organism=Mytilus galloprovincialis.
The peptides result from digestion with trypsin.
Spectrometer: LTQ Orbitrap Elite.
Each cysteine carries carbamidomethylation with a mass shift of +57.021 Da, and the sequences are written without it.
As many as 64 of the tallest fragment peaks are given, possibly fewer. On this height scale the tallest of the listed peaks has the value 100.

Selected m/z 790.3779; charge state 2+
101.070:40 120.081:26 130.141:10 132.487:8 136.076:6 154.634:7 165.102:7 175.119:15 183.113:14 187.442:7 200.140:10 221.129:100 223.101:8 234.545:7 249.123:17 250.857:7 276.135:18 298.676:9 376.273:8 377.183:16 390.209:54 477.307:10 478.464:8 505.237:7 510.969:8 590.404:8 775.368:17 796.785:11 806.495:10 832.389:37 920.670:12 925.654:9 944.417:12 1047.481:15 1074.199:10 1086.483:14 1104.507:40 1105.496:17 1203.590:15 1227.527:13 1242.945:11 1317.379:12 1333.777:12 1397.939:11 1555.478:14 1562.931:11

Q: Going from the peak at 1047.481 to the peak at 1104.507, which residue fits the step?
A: That is a gap of 57.026, so it matches glycine (G) (residue mass 57.021).

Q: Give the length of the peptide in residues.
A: 17 residues.

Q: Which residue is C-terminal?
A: R, arginine.

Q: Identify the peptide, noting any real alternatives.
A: TFQVGSQGGGGVDTGGR [0.99]

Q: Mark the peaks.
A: 101.070 imm(Q) | 120.081 imm(F) | 175.119 y1 | 221.129 a2 | 249.123 b2 | 276.135 FQ internal | 377.183 b3 | 390.209 y4 | 505.237 y5 | 775.368 y9 | 832.389 y10 | 1047.481 y12 | 1086.483 y13-H2O | 1104.507 y13

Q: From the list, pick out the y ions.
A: y1, y4, y5, y9, y10, y12 and y13.

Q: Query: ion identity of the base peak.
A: At m/z 221.129: a2, corresponding to the first 2 residues (TF), charge 1+, minus CO.

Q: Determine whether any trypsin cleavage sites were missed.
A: No.

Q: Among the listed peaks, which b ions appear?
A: b2 and b3.